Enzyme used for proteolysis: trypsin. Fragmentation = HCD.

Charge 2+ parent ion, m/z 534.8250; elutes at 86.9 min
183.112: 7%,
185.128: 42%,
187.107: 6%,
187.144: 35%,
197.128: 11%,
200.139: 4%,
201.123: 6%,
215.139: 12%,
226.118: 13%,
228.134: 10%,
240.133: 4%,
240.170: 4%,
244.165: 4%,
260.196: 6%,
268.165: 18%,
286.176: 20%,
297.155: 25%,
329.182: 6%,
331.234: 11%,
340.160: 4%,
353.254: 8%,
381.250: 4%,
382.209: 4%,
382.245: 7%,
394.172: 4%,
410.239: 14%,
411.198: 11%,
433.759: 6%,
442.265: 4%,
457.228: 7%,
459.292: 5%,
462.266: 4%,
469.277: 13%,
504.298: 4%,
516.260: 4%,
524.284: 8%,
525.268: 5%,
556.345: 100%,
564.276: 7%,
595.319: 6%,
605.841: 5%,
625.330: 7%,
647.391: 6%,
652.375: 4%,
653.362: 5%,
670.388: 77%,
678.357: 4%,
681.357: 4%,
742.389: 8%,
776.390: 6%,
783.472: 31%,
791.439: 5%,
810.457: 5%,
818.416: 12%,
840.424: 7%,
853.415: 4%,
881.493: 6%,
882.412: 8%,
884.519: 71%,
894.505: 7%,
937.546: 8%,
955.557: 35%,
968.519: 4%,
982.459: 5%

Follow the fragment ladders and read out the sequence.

For the precursor at m/z 534.8250 in charge state 2+, the neutral mass is 1067.635 Da.

y series, read from the C-terminus, beginning at water plus a proton (19.018):
y2 260.196: +241.178 = a gap (could be K + L/I, in either order)
y3 331.234: +71.038 = A
y4 459.292: +128.058 = Q
y5 556.345: +97.053 = P
y6 670.388: +114.043 = N
y7 783.472: +113.084 = L/I
y8 884.519: +101.047 = T
y9 955.557: +71.038 = A
The last y ion falls 113.09 short of MH+, which corresponds to L/I

b ladder, starting at 1.007 for a proton, read from the N-terminus:
b2 185.128: +184.121 = a gap (could be A + L/I, in either order)
b3 286.176: +101.048 = T

These steps get as far as LATLNPQA(241.178 Da), leaving the gaps open. Leu and Ile weigh the same, so both are written L.

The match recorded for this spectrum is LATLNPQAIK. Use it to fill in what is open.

- IK: calculated 241.179, observed 241.178
Total: 1067.634 Da calculated, 1067.635 Da from the precursor.

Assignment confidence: 99%
Fragment matches: 185.13 -> b2 | 187.14 -> internal TL-CO | 197.13 -> internal TL-H2O | 200.14 -> internal LN-CO | 215.14 -> internal TL | 226.12 -> internal PQ | 228.13 -> internal LN | 260.20 -> y2 | 268.17 -> b3-H2O | 286.18 -> b3 | 297.16 -> internal PQA | 329.18 -> internal TLN | 331.23 -> y3 | 340.16 -> internal NPQ | 381.25 -> b4-H2O | 410.24 -> internal PQAI | 411.20 -> internal NPQA | 433.76 -> y8-H2O++ | 442.27 -> y4-NH3 | 459.29 -> y4 | 469.28 -> y9-H2O++ | 556.35 -> y5 | 653.36 -> y6-NH3 | 670.39 -> y6 | 783.47 -> y7 | 791.44 -> b8-H2O | 884.52 -> y8 | 937.55 -> y9-H2O | 955.56 -> y9